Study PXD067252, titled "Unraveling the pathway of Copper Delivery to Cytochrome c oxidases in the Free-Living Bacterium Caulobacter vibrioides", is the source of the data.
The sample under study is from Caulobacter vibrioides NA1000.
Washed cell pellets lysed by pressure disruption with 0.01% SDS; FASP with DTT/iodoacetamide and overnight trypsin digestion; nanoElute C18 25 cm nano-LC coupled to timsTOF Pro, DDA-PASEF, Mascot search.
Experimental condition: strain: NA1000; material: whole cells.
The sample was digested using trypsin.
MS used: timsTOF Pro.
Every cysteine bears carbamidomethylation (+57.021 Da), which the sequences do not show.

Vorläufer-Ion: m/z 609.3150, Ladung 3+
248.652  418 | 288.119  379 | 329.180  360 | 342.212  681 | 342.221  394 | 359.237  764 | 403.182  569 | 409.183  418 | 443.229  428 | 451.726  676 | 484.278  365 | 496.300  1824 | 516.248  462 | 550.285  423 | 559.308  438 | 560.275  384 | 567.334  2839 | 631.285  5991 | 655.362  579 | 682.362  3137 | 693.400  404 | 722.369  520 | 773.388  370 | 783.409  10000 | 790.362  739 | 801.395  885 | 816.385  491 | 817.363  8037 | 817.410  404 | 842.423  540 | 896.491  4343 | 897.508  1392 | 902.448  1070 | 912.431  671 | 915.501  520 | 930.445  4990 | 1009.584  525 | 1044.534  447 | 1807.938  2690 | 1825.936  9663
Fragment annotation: y3 at 359.237 | y4 at 496.300 | y4++ at 248.652 | y5 at 567.334 | y6 at 682.362 | y7 at 783.409 | y8 at 896.491 | y9 at 1009.584 | b5 at 631.285 | b6 at 817.363 | b6++ at 409.183 | b7 at 930.445 | y3-NH3 at 342.212 | b7-H2O at 912.431 | b14-H2O++ at 817.410 | a7 at 902.448 | parent at 1825.936 | internal-TDA at 288.119
Best candidate: MRDIDWLLTDAHALR (prob. 0.99)
Mods: none
Theoretical neutral mass: 1824.9305 Da
Matched intensity: 80%
Bond coverage: 8 of 14
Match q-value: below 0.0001
Protein: Acetyltransferase, GNAT family (CCNA_00859, A0A0H3C7Z7)
Location: 1-15
Precursor neutral mass: 1824.923 Da
Order not shown by the fragments: M1-D5, A13-R15